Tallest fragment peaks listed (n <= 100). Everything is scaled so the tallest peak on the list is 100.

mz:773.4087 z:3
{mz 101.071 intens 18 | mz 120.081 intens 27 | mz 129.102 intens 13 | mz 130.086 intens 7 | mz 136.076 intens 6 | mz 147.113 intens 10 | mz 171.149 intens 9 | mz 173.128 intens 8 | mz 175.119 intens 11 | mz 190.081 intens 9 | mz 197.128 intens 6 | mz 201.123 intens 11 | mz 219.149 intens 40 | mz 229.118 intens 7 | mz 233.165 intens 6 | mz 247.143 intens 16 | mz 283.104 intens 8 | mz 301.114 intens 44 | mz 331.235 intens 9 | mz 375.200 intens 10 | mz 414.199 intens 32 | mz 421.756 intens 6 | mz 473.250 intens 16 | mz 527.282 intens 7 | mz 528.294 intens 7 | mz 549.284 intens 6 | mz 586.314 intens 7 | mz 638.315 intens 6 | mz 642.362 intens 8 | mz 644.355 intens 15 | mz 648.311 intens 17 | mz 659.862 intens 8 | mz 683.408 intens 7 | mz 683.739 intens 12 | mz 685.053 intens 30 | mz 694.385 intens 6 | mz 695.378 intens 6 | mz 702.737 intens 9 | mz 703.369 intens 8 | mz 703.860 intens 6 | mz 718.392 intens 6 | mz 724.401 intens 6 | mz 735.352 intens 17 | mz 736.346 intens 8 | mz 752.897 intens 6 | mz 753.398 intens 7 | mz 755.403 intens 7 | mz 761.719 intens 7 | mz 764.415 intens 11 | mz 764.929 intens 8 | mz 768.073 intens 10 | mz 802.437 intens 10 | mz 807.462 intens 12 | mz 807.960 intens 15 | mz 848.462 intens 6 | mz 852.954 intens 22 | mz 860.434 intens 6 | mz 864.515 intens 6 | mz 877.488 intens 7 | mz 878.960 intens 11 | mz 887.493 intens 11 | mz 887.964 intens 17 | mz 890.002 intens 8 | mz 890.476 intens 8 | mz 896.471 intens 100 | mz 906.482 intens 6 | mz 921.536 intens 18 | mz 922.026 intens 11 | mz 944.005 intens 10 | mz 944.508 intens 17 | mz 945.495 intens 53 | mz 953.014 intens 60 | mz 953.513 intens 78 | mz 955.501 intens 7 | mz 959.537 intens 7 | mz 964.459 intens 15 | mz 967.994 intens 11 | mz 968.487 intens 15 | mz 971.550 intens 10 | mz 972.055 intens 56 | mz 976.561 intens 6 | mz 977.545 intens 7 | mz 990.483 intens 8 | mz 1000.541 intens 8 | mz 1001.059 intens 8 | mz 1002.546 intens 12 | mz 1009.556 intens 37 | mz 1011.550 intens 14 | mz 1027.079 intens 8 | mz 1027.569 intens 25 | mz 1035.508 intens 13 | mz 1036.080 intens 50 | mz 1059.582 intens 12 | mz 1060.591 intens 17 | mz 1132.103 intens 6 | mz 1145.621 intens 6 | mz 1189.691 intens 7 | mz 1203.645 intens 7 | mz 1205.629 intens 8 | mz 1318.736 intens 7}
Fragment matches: 896.471 [y16^2+], 953.513 [y17^2+ M+1], 953.014 [y17^2+], 301.114 [b3], 1009.556 [y18^2+], 414.199 [b4], 120.081 [imm F], 852.954 [y15^2+], 101.071 [imm Q], 944.508 [y17-17^2+], 648.311 [y5], 735.352 [y6], 887.964 [y16-17^2+], 964.459 [y8], 175.119 [y1], 944.005 [y17-18^2+], 802.437 [y14^2+], 283.104 [b3-18], 642.362 [b12^2+], 703.369 [y12^2+], 1000.541 [y18-18^2+], 527.282 [b5], 753.398 [y13^2+ M+1], 752.897 [y13^2+]
Hits: {"DGQLLSTVVRTLATQSPFNDR": "99%"}
Modifications: none
Calculated monoisotopic mass: 2317.2026 Da
Share of listed intensity explained: 40%
Precursor neutral mass: 2317.204 Da

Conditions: Sample conditions: run type: standard. Ion dissociation was performed by HCD. No biological sample was used; the peptides were synthesised.